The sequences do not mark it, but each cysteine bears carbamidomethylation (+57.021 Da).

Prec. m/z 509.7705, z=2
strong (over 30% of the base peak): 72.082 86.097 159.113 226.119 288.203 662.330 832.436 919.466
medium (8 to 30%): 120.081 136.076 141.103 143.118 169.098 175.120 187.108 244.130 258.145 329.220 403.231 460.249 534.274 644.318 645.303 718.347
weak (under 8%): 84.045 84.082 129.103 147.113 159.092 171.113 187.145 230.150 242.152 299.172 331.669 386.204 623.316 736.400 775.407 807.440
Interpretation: VSGIQMDLR [almost certain, 99%]
Modifications: none
Elemental formula: C42H75N13O14S
Error: -1.2 ppm
Matched intensity: 87%
Bond coverage: 8 of 8
Organism: Verticillium dahliae
Measured neutral mass: 1017.526 Da
Residues whose order the peaks leave open: none
Peak assignments:
72.082,imm(V)
84.045,imm(Q-NH3)
86.097,imm(L/I)
143.118,int(GI-CO)
159.113,a(2)
169.098,b(2)-H2O
171.113,int(GI)
175.120,y(1)
187.108,b(2)
226.119,b(3)-H2O
242.152,int(IQ)
244.130,b(3)
258.145,int(SGI)
288.203,y(2)
299.172,int(GIQ)
331.669,y(5)^2
386.204,y(3)-NH3
403.231,y(3)
534.274,y(4)
644.318,y(5)-H2O
645.303,y(5)-NH3
662.330,y(5)
775.407,y(6)
832.436,y(7)
919.466,y(8)

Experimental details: The sample was obtained from Verticillium dahliae JR2. Enzymatic digestion was performed using trypsin. What were the spectra measured on? Q Exactive HF. Where isotope peaks gave a fragment's charge, it was converted to its singly charged m/z.